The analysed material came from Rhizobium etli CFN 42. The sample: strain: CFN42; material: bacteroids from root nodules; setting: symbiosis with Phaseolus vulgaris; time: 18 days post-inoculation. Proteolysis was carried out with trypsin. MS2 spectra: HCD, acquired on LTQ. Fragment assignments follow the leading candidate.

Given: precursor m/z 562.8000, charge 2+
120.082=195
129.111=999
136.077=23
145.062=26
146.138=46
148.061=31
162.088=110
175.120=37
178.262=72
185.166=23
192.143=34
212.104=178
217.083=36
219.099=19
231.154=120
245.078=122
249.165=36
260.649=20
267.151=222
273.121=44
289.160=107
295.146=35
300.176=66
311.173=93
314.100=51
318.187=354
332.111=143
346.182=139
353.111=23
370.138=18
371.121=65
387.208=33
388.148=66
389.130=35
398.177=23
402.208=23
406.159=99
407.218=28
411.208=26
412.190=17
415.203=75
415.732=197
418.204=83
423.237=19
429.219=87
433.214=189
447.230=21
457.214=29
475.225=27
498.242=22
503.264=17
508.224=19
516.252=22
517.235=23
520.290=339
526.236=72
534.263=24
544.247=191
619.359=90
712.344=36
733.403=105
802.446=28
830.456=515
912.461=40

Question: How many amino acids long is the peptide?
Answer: 9 amino acid residues.

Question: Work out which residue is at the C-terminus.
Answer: R (arginine).

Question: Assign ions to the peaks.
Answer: y7 830.456 | y4 520.290 | a2 267.151 | y7^2 415.732 | immonium F 120.082 | y6 733.403 | PNV internal 311.173 | y5 619.359 | y1 175.120 | b2 295.146 | y7-NH3^2 407.218 | y4^2 260.649 | y3 423.237 | y4-NH3 503.264

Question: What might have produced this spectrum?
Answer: FFPNVPFTR (99%)

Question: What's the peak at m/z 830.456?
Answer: Assignment for m/z 830.456: y7, i.e. the last 7 residues (PNVPFTR), charge 1+.

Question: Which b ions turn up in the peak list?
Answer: b2.